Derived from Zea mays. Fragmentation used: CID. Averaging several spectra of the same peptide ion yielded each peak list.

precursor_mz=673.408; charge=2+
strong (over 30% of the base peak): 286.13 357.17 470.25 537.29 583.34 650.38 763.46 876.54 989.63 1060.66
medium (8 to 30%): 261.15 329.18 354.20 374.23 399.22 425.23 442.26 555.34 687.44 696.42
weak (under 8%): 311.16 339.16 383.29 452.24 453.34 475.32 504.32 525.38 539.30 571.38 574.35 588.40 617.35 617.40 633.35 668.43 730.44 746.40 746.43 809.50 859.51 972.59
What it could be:
#1 GDLALLILYLNK: 0.99
Elemental formula: C64H108N14O17 | Explained intensity: 86% | Backbone bonds with an ion: 8 of 11 | Residues whose order the peaks leave open: G1-L3, N11-K12
Ions assigned: 261.15: y_2, 374.23: y_3, 537.29: y_4, 650.38: y_5, 763.46: y_6, 876.54: y_7, 989.63: y_8, 1060.66: y_9, 286.13: b_3, 357.17: b_4, 470.25: b_5, 583.34: b_6, 696.42: b_7, 809.50: b_8, 633.35: y_5-NH3, 746.43: y_6-NH3, 859.51: y_7-NH3, 339.16: b_4-H2O, 452.24: b_5-H2O, 329.18: a_4, 442.26: a_5, 555.34: a_6, 668.43: a_7, 453.34: internal LLIL